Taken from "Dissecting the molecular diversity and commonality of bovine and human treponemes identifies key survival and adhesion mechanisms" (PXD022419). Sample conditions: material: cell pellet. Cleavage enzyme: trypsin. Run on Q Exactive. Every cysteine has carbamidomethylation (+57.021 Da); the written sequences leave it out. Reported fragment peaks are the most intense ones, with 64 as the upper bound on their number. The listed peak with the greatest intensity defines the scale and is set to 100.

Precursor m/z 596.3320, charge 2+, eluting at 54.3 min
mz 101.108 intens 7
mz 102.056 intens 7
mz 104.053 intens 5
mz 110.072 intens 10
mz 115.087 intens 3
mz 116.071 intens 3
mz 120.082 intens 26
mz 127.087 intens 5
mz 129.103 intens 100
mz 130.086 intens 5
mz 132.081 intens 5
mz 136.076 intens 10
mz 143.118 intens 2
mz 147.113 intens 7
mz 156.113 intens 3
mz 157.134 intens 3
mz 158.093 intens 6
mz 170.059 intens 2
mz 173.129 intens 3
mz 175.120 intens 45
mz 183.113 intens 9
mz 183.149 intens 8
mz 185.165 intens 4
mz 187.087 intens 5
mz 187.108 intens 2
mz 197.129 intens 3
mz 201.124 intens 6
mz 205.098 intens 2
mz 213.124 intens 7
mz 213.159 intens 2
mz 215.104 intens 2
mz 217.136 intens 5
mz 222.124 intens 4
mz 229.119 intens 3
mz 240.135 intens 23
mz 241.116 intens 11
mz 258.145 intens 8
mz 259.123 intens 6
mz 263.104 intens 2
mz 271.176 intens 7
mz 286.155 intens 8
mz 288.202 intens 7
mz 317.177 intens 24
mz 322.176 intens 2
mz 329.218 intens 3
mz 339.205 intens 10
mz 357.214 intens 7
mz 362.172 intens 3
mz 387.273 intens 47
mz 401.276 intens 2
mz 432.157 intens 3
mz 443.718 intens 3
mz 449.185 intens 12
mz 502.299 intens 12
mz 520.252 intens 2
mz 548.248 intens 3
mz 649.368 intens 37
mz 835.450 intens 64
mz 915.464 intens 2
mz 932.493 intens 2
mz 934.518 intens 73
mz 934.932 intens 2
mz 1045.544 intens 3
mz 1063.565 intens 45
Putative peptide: KEVWFDVLR, probability 99%
Mods: none
Calculated mass: 1190.6448 Da
Share of listed intensity explained: 66%
Cleavages seen: 8 of 8
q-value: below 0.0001
Precursor neutral mass: 1190.649 Da
Ions assigned: 101.108 is a1, 102.056 is immonium E, 120.082 is immonium F, 158.093 is y1-NH3, 175.120 is y1, 185.165 is int VL-CO, 187.108 is int DV-CO, 201.124 is int EV-CO, 213.159 is int VL, 215.104 is int DV, 229.119 is int EV, 240.135 is b2-H2O, 241.116 is b2-NH3, 258.145 is b2, 263.104 is int FD, 271.176 is y2-NH3, 286.155 is int VW, 288.202 is y2, 329.218 is a3, 339.205 is b3-H2O, 357.214 is b3, 362.172 is int FDV, 387.273 is y3, 449.185 is int WFD, 502.299 is y4, 548.248 is int VWFD, 649.368 is y5, 835.450 is y6, 934.518 is y7, 1045.544 is y8-H2O, 1063.565 is y8